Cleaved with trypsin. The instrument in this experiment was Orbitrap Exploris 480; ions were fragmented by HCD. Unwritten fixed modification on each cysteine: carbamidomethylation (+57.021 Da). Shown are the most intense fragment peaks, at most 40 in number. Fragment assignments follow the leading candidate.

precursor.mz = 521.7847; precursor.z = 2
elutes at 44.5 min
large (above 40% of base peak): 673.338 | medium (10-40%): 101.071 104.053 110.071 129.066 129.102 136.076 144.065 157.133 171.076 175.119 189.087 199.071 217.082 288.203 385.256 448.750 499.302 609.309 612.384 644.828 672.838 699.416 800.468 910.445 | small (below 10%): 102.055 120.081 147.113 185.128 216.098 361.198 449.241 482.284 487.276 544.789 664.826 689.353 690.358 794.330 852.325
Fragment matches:
101.071 → a2
129.066 → b2
175.119 → y1
288.203 → y2
385.256 → y3
448.750 → y8-18(2+)
449.241 → y8-17(2+)
499.302 → y4
612.384 → y5
699.416 → y6
800.468 → y7
Rank 1: GANTSINPIR
How sure: 99%
Alternative assignments: nothing close
Mods: none; Molecular formula: C43H75N15O15; Calculated monoisotopic mass: 1041.5567 Da; Error: -1.8 ppm; Order not fixed by the main ion series: G1-A2